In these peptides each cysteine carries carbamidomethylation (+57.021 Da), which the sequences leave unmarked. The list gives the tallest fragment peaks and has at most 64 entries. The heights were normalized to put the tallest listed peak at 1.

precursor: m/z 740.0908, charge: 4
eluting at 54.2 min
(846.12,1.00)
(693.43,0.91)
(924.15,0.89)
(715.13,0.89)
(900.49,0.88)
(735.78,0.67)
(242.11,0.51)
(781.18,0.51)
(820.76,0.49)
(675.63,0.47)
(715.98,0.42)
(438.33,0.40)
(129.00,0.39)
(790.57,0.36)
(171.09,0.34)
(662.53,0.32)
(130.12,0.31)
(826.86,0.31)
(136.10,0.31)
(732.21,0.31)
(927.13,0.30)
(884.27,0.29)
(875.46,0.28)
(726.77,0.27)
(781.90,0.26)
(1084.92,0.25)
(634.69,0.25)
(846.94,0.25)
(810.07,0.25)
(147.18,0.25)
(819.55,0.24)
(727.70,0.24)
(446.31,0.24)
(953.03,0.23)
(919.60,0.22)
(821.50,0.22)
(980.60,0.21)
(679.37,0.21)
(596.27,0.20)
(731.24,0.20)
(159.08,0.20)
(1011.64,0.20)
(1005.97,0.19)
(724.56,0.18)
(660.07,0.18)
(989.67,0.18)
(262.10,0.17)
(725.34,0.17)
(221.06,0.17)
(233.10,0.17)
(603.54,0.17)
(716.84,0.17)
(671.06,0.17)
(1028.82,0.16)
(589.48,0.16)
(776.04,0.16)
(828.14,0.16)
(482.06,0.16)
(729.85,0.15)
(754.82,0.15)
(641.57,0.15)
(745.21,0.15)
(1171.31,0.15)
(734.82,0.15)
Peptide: TSAYGHFGREPDADGGFSWEKTDLADK 0.99
PTMs: none
Elemental formula: C130H185N35O45
Theoretical neutral mass: 2956.3264 Da
Mass error: +2.6 ppm
Bond coverage: 18 of 26
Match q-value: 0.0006
Taxon: Methylorubrum extorquens
Assignments: 129.00: y1-H2O, 136.10: Y immonium, 147.18: y1, 159.08: W immonium, 171.09: b2-H2O, 242.11: b3-H2O, 262.10: y2, 446.31: y4, 589.48: b17³⁺, 660.07: b12²⁺, 662.53: y6, 732.21: y20³⁺, 735.78: precursor-H2O⁴⁺, 781.18: y21³⁺ or b15²⁺, 790.57: y7, 810.07: b16²⁺, 820.76: y15²⁺, 821.50: b8, 826.86: y22³⁺, 846.12: y23³⁺, 900.49: y24³⁺, 919.60: y8, 924.15: y25³⁺, 927.13: b18²⁺, 953.03: y26³⁺, 1084.92: b20²⁺, 1171.31: y21²⁺

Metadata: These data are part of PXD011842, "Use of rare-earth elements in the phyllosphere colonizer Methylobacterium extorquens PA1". The sample analysed here came from Methylorubrum extorquens PA1. Experimental condition: strain: PA1; material: bacterial cells. For digestion, trypsin was used. Fragmentation was carried out by HCD, with Orbitrap Fusion as the instrument. MS2 resolution: low (0.5 m/z tolerance).